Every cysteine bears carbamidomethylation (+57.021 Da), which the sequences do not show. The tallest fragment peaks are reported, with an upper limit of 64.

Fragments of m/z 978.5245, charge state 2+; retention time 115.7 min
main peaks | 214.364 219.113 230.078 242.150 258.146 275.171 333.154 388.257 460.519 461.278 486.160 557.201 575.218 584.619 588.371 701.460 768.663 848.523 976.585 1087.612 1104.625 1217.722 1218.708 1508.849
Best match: FANDGSFLQQFLK[Lactyl]LQK
Confidence: likely, 75%
Observed mass: 1955.034 Da
Fragment annotation: 275.171 (y2), 388.257 (y3), 588.371 (y4), 701.460 (y5), 848.523 (y6), 976.585 (y7), 1104.625 (y8), 1217.722 (y9), 1508.849 (y12), 219.113 (b2), 333.154 (b3), 258.146 (y2-NH3), 1087.612 (y8-NH3), 575.218 (b6-NH3), 230.078 (internal ND), 242.150 (internal LQ), 461.278 (internal FLK[Lactyl])

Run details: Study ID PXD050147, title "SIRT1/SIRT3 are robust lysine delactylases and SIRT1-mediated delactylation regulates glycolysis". The material is from Homo sapiens. Experimental condition: strain: HepG2; material: cells; health: hepatoblastoma; genotype: SIRT1 knockout; extract: lysine lactylation peptide enrichment (pan anti-Kla). Protease: trypsin. Measured on Q Exactive HF (HCD).